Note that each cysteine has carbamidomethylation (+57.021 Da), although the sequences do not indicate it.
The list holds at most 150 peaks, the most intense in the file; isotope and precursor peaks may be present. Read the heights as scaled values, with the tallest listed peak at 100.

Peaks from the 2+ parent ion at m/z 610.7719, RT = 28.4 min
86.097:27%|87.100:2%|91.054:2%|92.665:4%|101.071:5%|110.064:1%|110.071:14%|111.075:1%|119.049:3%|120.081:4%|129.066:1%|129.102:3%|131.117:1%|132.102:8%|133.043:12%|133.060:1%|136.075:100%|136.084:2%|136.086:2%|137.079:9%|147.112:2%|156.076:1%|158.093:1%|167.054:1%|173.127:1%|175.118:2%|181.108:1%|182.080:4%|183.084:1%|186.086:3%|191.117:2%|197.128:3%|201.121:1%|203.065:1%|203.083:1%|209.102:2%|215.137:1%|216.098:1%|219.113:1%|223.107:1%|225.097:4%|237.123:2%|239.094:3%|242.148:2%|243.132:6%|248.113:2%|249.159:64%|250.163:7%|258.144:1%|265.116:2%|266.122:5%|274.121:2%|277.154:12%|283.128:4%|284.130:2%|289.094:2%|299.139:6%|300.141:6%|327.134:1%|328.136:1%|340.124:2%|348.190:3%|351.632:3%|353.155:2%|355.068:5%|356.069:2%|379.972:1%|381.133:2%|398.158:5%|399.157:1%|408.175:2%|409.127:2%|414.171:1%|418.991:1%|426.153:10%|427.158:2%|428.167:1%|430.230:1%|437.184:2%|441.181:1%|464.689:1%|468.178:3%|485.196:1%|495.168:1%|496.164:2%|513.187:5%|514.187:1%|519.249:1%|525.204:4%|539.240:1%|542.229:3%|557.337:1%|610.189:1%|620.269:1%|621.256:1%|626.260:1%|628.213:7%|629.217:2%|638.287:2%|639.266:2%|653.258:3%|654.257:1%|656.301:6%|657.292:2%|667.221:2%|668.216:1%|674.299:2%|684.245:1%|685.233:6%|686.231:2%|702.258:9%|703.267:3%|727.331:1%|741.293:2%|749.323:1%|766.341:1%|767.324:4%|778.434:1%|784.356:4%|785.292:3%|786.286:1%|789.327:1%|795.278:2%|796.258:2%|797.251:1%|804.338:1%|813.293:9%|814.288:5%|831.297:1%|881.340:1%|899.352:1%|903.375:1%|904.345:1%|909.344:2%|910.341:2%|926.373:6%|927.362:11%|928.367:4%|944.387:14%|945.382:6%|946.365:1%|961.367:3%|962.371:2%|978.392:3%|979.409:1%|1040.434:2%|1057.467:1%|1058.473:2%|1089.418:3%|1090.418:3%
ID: YLCGAHSDGQL
Confidence: 0.99
Mods: only the fixed ones
Formula: C51H77N15O18S
Monoisotopic mass: 1219.5292 Da
Precursor mass error: +0.1 ppm
Cleavages seen: 7 of 10
Observed mass: 1219.529 Da
Cleavage: one end was not made by the enzyme
Order taken from the database: H6-S7, D8-Q10
Peaks accounted for: 86.10 imm(L/I), 87.10 imm(L/I) M+1, 101.07 imm(Q), 110.07 imm(H), 111.08 imm(H) M+1, 129.07 GA internal, 132.10 y1, 133.04 imm(C(cam)), 136.08 imm(Y), 137.08 imm(Y) M+1, 158.09 GQ-CO internal, 181.11 AH-CO internal, 186.09 GQ internal, 203.07 SD internal, 209.10 AH internal, 225.10 HS internal, 242.15 y2-H2O, 243.13 y2-NH3, 249.16 a2, 250.16 a2 M+1, 266.12 GAH internal, 274.12 LC internal, 277.15 b2, 289.09 CGA internal, 340.12 HSD internal, 353.16 GAHS internal, 426.15 CGAH internal, 427.16 CGAH internal M+1, 437.18 b3, 638.29 y6-H2O, 639.27 y6-NH3, 656.30 y6, 727.33 y7, 766.34 y8-H2O, 767.32 y8-NH3, 784.36 y8, 789.33 b7, 926.37 y9-H2O, 927.36 y9-NH3, 928.37 y9-NH3 M+1, 944.39 y9, 945.38 y9 M+1, 1040.43 y10-NH3, 1057.47 y10, 1058.47 y10 M+1

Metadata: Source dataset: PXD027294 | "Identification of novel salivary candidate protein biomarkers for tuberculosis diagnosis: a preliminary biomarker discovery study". Source organism: Homo sapiens. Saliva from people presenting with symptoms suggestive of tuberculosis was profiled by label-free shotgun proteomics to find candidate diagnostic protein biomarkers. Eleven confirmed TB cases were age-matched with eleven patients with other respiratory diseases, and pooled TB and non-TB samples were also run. Sample conditions: material: saliva. Proteins were subjected to digestion with trypsin. Setup: Q Exactive, HCD.